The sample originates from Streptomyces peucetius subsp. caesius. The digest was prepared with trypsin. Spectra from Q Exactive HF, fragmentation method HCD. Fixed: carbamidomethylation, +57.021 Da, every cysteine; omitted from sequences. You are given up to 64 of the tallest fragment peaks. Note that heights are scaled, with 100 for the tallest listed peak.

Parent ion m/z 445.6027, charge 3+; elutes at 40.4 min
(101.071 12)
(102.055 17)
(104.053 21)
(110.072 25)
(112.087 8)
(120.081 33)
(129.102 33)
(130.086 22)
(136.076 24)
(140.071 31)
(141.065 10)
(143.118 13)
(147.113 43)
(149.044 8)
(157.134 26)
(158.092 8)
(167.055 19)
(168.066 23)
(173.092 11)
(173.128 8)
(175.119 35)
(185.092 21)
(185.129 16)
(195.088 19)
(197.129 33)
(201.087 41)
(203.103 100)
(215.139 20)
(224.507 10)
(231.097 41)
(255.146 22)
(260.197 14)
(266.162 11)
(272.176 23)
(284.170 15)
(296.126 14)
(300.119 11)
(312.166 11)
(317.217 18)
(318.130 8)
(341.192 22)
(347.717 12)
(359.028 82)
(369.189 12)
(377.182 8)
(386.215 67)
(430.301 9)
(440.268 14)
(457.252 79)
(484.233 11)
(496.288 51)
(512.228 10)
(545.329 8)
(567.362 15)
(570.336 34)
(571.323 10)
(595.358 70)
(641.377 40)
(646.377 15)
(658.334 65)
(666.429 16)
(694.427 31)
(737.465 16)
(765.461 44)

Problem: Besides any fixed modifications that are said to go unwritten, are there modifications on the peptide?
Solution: Nope.

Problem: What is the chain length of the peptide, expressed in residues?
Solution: A total of 13 residues.

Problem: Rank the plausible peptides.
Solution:
1. RIPEVVAIAGGPR (99%)

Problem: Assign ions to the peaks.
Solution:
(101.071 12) [unknown]
(102.055 17) [imm(E)]
(104.053 21) [unknown]
(110.072 25) [unknown]
(112.087 8) [imm(R-NH3)]
(120.081 33) [unknown]
(129.102 33) [unknown]
(130.086 22) [unknown]
(136.076 24) [unknown]
(140.071 31) [unknown]
(141.065 10) [unknown]
(143.118 13) [unknown]
(147.113 43) [unknown]
(149.044 8) [unknown]
(157.134 26) [unknown]
(158.092 8) [y1-NH3]
(167.055 19) [unknown]
(168.066 23) [unknown]
(173.092 11) [unknown]
(173.128 8) [unknown]
(175.119 35) [y1]
(185.092 21) [unknown]
(185.129 16) [unknown]
(195.088 19) [unknown]
(197.129 33) [unknown]
(201.087 41) [unknown]
(203.103 100) [unknown]
(215.139 20) [unknown]
(224.507 10) [unknown]
(231.097 41) [unknown]
(255.146 22) [y2-NH3]
(260.197 14) [unknown]
(266.162 11) [unknown]
(272.176 23) [unknown]
(284.170 15) [unknown]
(296.126 14) [unknown]
(300.119 11) [unknown]
(312.166 11) [y3-NH3]
(317.217 18) [unknown]
(318.130 8) [unknown]
(341.192 22) [unknown]
(347.717 12) [b6²⁺]
(359.028 82) [unknown]
(369.189 12) [y4-NH3]
(377.182 8) [unknown]
(386.215 67) [y4]
(430.301 9) [unknown]
(440.268 14) [unknown]
(457.252 79) [y5]
(484.233 11) [unknown]
(496.288 51) [b4]
(512.228 10) [unknown]
(545.329 8) [unknown]
(567.362 15) [a5]
(570.336 34) [y6]
(571.323 10) [unknown]
(595.358 70) [b5]
(641.377 40) [y7]
(646.377 15) [unknown]
(658.334 65) [unknown]
(666.429 16) [a6]
(694.427 31) [b6]
(737.465 16) [a7]
(765.461 44) [b7]

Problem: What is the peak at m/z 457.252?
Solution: The peak at m/z 457.252 is the ion y5, which here means the last 5 residues (AGGPR), charge 1+.